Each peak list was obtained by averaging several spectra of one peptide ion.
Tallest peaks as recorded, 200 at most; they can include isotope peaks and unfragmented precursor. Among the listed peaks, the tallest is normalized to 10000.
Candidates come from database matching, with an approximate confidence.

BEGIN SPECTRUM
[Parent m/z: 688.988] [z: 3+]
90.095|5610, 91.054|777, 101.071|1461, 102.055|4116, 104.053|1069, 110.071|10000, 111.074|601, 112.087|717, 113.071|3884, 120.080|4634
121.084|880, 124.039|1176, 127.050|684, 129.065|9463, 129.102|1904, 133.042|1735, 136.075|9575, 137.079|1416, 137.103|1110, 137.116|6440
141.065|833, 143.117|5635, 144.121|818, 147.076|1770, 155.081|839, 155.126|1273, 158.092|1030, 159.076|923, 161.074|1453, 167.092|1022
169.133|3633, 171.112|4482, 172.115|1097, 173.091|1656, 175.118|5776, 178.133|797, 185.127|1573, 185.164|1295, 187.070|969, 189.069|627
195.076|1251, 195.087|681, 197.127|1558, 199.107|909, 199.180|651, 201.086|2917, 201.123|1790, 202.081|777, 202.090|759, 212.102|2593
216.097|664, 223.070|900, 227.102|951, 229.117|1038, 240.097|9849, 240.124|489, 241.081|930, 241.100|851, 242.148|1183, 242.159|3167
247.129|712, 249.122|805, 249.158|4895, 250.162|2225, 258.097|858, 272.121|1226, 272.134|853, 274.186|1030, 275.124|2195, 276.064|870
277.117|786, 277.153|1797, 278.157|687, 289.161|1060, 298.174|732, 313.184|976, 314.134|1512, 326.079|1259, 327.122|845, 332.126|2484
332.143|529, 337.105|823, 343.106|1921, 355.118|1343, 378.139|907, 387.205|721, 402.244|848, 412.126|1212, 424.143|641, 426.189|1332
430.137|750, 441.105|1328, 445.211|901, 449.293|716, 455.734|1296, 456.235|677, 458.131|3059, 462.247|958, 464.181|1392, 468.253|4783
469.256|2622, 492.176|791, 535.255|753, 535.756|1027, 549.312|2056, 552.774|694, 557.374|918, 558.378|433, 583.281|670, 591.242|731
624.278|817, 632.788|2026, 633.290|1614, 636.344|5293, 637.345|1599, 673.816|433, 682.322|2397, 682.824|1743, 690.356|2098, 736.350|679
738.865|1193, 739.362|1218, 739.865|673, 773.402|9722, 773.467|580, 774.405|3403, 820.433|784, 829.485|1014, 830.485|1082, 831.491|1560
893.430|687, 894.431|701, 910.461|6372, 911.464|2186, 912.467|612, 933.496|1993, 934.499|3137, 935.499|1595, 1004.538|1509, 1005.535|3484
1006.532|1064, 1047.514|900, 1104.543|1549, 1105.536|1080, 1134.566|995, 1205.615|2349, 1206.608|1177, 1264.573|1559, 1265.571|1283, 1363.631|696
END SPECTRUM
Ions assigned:
ion	m/z
y1	175.118
y2	289.161
y3	402.244
y4	549.312
y5	636.344
y6	773.402
y6(2+)	387.205
y7	910.461
y7(2+)	455.734
y8	1047.514
y9	1104.543
y9(2+)	552.774
y10	1264.573
y10(2+)	632.788
y11	1363.631
y11(2+)	682.322
y12(2+)	738.865
y1-NH3	158.092
y2-NH3	272.134
y7-NH3	893.430
y10-NH3(2+)	624.278
y11-NH3(2+)	673.816
b2-H2O	240.097
b2-NH3	241.081
b3-H2O	343.106
b4-H2O	458.131
a1	102.055
internal-CDL	332.126
internal-GHH	332.143
internal-C(+57.02)GH	355.118
internal-CDLL	445.211
internal-C(+57.02)GHH	492.176
immonium Q	101.071
immonium H	110.071
immonium R-NH3	112.087
immonium F	120.080
immonium C(cam)	133.042
immonium H M+1	111.074
immonium F M+1	121.084
b2-H2O M+1	241.100
y7(2+) M+1	456.235
y10(2+) M+1	633.290
y5 M+1	637.345
y11(2+) M+1	682.824
y12(2+) M+1	739.362
y12(2+) M+2	739.865
y6 M+1	774.405
y7-NH3 M+1	894.431
y7 M+1	911.464
y7 M+2	912.467
y9 M+1	1105.536
y10 M+1	1265.571
Suggested sequence: EQCDLLVC(+57.02)GHHHSFINR
Match confidence: 99%
Lower-ranked matches: none
Modifications: carbamidomethylation on C8
Calculated monoisotopic mass: 2063.9418 Da
Protein match: Universal stress protein D (uspD, P0AAB8)
Location: 102-118

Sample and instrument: The sample analysed here came from Escherichia coli. Fragmentation technique: HCD.